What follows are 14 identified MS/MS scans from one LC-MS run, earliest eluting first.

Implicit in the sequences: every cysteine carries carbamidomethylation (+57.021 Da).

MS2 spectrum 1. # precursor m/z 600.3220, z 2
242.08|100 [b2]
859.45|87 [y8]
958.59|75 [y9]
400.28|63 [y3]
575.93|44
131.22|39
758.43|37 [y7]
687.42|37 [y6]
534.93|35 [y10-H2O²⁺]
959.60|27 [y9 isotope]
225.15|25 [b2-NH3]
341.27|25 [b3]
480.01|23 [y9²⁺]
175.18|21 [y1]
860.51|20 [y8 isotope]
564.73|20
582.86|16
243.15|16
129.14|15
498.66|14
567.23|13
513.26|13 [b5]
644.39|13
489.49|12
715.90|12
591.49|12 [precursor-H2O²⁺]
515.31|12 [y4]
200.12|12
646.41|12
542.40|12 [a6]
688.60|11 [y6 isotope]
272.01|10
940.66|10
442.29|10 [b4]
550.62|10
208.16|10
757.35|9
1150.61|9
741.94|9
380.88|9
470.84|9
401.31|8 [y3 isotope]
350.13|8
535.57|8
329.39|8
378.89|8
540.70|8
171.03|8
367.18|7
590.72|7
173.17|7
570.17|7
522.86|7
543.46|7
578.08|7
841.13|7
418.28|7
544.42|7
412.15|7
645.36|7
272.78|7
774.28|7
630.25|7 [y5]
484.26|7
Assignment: LQVTAGDDPKR (secure)
Explained intensity: 58%

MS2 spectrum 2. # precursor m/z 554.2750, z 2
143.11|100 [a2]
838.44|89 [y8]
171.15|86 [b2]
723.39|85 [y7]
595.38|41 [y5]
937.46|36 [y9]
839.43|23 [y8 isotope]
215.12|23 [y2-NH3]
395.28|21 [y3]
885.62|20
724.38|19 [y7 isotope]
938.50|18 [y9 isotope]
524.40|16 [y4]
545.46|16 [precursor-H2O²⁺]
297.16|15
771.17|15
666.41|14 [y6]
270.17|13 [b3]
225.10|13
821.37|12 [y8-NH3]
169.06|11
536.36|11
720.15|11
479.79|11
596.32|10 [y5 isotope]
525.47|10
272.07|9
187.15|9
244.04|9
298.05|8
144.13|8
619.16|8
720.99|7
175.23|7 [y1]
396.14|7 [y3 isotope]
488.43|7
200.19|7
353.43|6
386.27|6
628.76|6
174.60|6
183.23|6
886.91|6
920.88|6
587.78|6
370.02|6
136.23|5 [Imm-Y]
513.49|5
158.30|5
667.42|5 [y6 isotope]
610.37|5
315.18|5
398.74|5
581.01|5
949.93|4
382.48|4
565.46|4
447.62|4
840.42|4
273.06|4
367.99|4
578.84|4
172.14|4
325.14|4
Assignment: AVVDGAAEYGR (secure)
Explained intensity: 68%

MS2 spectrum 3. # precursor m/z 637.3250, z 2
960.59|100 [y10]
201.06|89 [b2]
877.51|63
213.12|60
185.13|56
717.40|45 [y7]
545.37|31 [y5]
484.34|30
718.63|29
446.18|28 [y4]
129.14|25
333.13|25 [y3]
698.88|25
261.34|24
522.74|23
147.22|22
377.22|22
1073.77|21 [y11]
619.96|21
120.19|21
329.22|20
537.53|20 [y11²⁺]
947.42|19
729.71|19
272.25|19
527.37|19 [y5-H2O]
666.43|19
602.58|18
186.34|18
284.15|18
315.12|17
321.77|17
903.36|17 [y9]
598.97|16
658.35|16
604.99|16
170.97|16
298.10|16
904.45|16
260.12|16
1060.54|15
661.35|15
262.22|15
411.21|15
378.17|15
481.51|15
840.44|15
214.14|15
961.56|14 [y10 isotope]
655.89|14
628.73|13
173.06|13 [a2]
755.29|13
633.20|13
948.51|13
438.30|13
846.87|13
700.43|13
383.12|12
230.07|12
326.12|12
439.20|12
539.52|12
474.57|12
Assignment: AELGGEGDVLASR (secure)
Explained intensity: 29%

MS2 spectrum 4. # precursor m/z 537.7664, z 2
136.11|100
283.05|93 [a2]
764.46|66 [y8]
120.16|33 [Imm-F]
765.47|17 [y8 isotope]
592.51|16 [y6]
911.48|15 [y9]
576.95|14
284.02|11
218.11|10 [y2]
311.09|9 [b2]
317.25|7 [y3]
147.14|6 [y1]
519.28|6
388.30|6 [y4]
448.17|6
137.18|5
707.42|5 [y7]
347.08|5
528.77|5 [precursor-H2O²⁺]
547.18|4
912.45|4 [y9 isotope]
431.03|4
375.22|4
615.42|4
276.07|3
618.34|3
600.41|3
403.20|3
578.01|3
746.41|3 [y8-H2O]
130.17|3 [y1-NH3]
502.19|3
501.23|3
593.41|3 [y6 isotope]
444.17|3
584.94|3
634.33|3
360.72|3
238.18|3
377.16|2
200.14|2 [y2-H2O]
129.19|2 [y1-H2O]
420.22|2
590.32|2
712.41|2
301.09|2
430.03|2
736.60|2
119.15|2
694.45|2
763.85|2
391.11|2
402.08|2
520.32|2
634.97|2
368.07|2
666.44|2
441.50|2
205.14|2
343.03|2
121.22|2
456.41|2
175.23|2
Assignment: YFGDGFAVAK (secure)
Explained intensity: 56%

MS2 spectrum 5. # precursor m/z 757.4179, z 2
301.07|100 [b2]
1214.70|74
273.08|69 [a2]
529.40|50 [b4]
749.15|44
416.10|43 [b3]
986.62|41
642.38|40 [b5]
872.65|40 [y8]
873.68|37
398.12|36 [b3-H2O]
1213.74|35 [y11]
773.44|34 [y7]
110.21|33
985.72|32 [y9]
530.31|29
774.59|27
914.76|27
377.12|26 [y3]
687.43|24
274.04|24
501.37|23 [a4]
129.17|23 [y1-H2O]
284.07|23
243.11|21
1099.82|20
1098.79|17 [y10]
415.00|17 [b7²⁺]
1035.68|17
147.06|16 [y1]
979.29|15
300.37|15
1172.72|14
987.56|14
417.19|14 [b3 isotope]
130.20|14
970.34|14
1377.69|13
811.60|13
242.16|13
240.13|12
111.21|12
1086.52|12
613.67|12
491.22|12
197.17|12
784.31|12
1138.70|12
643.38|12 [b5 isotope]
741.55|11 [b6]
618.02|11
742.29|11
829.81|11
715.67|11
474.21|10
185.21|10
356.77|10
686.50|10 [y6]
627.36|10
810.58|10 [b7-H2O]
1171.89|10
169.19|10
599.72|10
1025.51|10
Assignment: HYDIIVSPVITEK (secure)
Explained intensity: 46%

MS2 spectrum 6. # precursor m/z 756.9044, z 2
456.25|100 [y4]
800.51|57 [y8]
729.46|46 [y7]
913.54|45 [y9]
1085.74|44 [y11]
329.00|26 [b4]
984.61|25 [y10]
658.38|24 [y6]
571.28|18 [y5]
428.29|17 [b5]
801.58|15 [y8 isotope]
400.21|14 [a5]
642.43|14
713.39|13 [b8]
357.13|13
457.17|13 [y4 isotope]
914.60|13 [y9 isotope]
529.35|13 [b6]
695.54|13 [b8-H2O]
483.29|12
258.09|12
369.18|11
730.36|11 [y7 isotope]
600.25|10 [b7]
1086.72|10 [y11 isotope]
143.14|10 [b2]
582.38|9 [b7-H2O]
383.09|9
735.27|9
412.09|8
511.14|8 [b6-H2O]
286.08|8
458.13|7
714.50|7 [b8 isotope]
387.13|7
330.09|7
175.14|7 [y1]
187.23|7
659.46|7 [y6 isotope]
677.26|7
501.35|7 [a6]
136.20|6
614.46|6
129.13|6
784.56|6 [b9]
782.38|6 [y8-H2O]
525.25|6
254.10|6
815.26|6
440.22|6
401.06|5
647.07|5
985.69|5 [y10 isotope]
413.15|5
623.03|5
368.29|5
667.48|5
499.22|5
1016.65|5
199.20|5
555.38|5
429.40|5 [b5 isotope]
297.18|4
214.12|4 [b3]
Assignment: AAADVTALAASDPALR (secure)
Explained intensity: 73%

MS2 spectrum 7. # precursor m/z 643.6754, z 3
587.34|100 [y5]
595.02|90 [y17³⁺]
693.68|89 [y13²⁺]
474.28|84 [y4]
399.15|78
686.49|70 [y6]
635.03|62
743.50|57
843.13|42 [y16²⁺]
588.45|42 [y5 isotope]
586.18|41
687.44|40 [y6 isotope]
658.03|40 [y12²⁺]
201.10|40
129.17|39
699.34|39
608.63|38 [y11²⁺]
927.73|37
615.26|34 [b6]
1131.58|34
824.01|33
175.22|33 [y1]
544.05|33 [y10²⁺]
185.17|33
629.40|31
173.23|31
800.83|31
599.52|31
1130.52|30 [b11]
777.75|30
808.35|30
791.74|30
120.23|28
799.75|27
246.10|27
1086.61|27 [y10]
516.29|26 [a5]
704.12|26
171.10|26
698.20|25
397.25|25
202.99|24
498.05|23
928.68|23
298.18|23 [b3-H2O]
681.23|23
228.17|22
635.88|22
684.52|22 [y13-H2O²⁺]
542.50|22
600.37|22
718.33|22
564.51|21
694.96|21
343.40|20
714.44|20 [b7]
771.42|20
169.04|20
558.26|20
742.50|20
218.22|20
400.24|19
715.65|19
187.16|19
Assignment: FPAEVAVEGDDIVINGKR (secure)
Explained intensity: 40%

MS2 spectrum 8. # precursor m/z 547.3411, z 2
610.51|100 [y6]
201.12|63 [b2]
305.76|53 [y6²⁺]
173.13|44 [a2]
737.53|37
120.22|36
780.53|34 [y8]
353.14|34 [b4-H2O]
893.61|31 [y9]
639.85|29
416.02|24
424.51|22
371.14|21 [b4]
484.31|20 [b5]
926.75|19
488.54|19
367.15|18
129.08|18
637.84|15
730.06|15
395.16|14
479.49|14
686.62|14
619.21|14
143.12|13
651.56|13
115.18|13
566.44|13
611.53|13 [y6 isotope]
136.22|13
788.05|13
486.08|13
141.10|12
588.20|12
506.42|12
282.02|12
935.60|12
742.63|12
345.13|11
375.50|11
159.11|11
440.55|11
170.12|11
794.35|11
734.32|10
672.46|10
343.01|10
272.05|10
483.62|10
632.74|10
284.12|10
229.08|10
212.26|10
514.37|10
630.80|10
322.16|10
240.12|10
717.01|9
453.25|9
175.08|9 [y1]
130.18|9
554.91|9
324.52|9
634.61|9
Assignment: TVLGLPPGALR (secure)
Explained intensity: 37%

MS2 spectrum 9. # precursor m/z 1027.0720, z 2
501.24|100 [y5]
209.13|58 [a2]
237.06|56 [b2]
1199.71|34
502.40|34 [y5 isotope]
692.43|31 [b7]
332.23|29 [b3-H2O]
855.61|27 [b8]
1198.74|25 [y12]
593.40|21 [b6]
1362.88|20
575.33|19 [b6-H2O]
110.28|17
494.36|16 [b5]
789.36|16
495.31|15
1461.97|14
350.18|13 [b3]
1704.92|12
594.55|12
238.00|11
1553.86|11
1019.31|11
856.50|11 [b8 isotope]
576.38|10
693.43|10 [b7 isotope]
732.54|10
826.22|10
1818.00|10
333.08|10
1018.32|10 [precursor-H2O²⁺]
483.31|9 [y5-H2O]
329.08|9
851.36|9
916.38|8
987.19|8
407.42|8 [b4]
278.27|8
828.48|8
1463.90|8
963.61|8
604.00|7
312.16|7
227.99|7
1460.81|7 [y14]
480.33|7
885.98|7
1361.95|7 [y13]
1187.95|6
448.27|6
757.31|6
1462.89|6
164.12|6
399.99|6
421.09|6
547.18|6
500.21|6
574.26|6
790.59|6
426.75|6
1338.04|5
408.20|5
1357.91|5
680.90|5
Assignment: HVIGSVVYPATVLTDPGTVK (probable)
Explained intensity: 54%

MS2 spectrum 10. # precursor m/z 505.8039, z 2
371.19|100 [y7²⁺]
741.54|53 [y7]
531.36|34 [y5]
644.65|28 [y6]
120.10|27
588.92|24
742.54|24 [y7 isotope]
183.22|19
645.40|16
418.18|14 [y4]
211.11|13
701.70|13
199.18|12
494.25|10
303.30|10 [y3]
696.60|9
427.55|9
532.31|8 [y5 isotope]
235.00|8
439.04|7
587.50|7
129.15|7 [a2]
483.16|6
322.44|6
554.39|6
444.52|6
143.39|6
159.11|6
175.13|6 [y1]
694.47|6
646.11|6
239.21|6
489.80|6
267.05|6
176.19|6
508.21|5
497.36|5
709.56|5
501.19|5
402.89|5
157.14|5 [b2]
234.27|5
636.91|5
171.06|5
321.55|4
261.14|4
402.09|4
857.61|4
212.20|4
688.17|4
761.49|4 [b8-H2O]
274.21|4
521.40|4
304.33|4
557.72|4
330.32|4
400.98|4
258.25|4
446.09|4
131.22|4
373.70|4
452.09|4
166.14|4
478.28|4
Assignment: VGIPLLDAGR (secure)
Explained intensity: 45%

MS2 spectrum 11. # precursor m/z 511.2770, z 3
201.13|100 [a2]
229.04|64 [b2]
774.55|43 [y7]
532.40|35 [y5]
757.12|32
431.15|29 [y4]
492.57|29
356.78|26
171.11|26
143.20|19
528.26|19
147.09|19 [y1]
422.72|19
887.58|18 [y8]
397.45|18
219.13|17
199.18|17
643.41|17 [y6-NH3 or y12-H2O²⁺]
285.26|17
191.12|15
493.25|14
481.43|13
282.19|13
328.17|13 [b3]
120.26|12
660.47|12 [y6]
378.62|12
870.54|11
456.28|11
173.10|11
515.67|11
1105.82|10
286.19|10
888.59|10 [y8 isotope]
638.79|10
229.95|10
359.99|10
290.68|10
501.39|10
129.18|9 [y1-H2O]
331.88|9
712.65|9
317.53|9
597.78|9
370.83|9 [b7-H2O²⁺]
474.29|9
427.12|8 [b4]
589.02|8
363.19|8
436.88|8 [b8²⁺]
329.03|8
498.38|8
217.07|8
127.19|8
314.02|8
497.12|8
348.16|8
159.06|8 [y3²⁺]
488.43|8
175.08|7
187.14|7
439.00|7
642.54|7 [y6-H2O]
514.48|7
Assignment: DLVVSMLNQTNGLK (secure)
Explained intensity: 41%

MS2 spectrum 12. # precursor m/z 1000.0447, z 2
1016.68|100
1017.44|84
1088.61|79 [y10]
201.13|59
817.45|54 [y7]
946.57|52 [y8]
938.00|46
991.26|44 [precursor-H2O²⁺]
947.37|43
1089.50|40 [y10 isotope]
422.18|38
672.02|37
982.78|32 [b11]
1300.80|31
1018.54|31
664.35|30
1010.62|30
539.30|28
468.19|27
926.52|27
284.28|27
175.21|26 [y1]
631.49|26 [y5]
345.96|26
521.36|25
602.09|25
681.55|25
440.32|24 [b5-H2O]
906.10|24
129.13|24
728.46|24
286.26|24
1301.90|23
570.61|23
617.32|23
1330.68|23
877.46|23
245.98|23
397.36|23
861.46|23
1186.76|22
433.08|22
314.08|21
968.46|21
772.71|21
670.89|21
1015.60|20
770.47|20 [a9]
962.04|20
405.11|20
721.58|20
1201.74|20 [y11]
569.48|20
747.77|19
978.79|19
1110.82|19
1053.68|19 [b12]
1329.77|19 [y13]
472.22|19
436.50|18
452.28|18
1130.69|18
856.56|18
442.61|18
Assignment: ASVSLVIGALAAEGETQINR (probable)
Explained intensity: 24%

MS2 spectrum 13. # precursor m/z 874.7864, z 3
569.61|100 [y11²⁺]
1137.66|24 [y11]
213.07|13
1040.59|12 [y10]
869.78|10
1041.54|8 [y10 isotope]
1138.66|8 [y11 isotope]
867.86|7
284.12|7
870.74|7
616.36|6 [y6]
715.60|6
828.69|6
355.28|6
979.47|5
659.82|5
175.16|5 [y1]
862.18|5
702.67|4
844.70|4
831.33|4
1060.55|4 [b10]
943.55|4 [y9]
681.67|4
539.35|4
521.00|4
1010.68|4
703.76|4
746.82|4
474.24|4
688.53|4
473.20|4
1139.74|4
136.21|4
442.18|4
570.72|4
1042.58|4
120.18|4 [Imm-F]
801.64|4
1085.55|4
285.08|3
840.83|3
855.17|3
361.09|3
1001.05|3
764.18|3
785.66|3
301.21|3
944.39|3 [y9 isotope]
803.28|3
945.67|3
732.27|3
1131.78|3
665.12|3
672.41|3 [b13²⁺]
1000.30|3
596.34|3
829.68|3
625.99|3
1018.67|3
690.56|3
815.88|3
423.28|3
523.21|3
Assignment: IFETLQAAADAPDAAPPDLVAAALDR (secure)
Explained intensity: 45%

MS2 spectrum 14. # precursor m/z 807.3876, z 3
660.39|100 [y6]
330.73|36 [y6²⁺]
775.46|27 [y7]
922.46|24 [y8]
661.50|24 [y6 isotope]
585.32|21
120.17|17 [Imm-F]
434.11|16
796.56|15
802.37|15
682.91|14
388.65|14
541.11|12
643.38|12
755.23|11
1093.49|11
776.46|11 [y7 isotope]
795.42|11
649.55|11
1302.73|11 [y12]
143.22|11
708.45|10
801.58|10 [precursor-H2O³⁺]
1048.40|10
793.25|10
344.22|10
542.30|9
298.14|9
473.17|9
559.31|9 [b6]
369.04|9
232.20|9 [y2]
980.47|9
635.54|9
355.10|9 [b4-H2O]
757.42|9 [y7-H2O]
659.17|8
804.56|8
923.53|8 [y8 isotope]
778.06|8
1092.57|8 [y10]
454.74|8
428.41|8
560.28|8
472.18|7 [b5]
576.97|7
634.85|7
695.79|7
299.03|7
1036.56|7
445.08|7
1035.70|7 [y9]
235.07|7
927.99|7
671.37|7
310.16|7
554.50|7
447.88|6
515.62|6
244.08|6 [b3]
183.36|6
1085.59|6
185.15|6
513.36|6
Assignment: AGDEVSPVFESPLGLFDPEAMGR (secure)
Explained intensity: 43%

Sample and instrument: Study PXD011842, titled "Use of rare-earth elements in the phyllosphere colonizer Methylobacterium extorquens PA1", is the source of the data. Sample: Methylorubrum extorquens PA1. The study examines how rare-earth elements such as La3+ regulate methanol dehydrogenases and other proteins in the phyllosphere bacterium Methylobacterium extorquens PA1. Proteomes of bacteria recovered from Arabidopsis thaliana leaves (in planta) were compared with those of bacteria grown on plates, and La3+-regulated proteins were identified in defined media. Recorded for this sample: strain: PA1; material: bacterial cells. Peptides were generated by digestion with trypsin. Fragmentation by HCD; spectra measured on Orbitrap Fusion. Fragment m/z values are accurate only to about 0.5.